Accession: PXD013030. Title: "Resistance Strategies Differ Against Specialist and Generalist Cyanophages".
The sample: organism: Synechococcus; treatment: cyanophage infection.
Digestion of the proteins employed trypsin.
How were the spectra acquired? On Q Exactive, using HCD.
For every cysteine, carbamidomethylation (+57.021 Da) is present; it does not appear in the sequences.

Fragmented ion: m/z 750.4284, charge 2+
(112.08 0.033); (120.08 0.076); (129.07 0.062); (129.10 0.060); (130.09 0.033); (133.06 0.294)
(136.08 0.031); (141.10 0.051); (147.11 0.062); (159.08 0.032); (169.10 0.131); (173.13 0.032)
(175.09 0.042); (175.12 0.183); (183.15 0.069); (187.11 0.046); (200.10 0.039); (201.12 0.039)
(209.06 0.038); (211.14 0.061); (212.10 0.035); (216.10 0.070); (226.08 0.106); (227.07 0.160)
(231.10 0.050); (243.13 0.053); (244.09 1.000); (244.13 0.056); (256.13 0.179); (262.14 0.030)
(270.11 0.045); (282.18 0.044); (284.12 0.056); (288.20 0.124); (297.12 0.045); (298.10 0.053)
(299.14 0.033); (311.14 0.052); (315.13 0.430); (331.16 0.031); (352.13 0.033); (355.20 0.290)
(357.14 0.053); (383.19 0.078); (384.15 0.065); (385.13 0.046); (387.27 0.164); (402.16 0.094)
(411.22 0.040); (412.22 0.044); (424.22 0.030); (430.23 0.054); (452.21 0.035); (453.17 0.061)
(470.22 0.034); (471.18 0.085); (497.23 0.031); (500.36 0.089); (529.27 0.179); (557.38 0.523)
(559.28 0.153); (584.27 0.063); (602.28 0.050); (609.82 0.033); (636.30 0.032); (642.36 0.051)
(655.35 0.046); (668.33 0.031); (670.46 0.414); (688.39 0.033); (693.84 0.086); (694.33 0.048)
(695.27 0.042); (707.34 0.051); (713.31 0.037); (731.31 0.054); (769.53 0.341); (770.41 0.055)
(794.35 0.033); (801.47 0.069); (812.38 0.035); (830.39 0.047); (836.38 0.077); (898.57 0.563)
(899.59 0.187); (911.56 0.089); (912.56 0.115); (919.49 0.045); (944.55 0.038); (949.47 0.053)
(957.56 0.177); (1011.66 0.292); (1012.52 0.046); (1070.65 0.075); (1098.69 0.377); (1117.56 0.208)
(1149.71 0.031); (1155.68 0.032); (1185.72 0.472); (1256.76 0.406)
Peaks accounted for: [(159.08, "internal AS"), (173.13, "internal SL-28"), (175.12, "y1"), (200.10, "internal QA"), (201.12, "internal SL"), (216.10, "a2"), (226.08, "b2-18"), (227.07, "b2-17"), (243.13, "internal LE"), (244.09, "b2"), (288.20, "y2"), (297.12, "b3-18"), (298.10, "b3-17"), (315.13, "b3"), (384.15, "b4-18"), (385.13, "b4-17"), (387.27, "y3"), (402.16, "b4"), (471.18, "b5-18"), (500.36, "y4"), (557.38, "y5"), (584.27, "b6-18"), (602.28, "b6"), (670.46, "y6"), (713.31, "b7-18"), (769.53, "y7"), (812.38, "b8-18"), (830.39, "b8"), (898.57, "y8"), (1011.66, "y9"), (1098.69, "y10"), (1185.72, "y11"), (1256.76, "y12")]
Interpretation: DQASSLEVLGLVLR
Assignment confidence: almost certain
Modifications: none; Molecular formula: C65H114N18O22; Theoretical neutral mass: 1498.8355 Da; Intensity explained: 58%; Backbone bonds with an ion: 12 of 13; Observed mass: 1498.842 Da; Residues the ladder does not order: D1-Q2